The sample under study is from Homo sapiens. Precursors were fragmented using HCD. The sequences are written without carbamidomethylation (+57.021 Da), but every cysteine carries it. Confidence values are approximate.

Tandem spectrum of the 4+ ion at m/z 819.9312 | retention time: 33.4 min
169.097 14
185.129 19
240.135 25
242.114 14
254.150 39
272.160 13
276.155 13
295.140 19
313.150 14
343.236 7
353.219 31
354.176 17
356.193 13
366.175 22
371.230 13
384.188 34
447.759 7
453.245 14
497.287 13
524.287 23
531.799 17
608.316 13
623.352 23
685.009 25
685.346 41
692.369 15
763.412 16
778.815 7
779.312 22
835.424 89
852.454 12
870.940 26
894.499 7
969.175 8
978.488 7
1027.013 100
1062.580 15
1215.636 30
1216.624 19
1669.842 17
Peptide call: [Acetyl]-LDQAINDKKRQIAAIHKDLEDTEANKEK
Reliability: 60%
Alternative assignments: something unlisted [40%]
Neutral mass: 3275.696 Da
Interpreted peaks:
169.097 14 unknown
185.129 19 unknown
240.135 25 unknown
242.114 14 unknown
254.150 39 unknown
272.160 13 unknown
276.155 13 y(2)
295.140 19 unknown
313.150 14 unknown
343.236 7 unknown
353.219 31 unknown
354.176 17 unknown
356.193 13 unknown
366.175 22 unknown
371.230 13 unknown
384.188 34 unknown
447.759 7 unknown
453.245 14 unknown
497.287 13 unknown
524.287 23 unknown
531.799 17 unknown
608.316 13 unknown
623.352 23 unknown
685.009 25 unknown
685.346 41 unknown
692.369 15 unknown
763.412 16 unknown
778.815 7 unknown
779.312 22 unknown
835.424 89 y(14)^2+
852.454 12 unknown
870.940 26 y(15)^2+
894.499 7 unknown
969.175 8 unknown
978.488 7 unknown
1027.013 100 unknown
1062.580 15 unknown
1215.636 30 unknown
1216.624 19 unknown
1669.842 17 y(14)